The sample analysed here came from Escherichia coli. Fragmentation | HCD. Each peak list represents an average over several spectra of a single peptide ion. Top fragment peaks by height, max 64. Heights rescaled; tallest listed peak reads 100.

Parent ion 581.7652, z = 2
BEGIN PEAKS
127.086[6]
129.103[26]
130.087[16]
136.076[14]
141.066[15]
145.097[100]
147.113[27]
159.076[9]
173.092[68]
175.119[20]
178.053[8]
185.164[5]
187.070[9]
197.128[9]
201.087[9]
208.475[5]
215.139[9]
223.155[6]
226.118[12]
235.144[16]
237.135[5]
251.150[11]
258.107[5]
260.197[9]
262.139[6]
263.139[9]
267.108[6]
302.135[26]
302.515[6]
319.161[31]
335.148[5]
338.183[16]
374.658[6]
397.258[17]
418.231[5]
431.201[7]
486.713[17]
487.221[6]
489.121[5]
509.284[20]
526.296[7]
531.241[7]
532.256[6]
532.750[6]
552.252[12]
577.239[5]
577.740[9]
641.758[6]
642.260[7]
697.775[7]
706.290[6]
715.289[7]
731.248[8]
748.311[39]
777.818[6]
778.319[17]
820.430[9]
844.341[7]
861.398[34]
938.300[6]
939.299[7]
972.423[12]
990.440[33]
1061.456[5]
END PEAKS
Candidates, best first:
1. TAEIC(cys)EHLK [confident]
Mods: cysteinylation on C5; Calculated monoisotopic mass: 1161.5158 Da; Intensity explained: 56%; Bonds covered: 8 of 8; From protein: Glycerol kinase (glpK, P0A6F3); Position in protein: 109-117; Species: Escherichia coli
What each peak is:
* 129.103 = y1-18
* 130.087 = y1-17
* 145.097 = a2
* 147.113 = y1
* 173.092 = b2
* 201.087 = AE internal
* 223.155 = HL-28 internal
* 251.150 = HL internal
* 260.197 = y2
* 267.108 = EH internal
* 302.135 = b3
* 374.658 = y5^2+
* 397.258 = y3
* 431.201 = y6^2+
* 486.713 = y7-18^2+
* 487.221 = y7-18^2+ isotope
* 489.121 = C(cys)EH internal
* 526.296 = y4
* 531.241 = y8^2+
* 748.311 = y5
* 861.398 = y6
* 972.423 = y7-18
* 990.440 = y7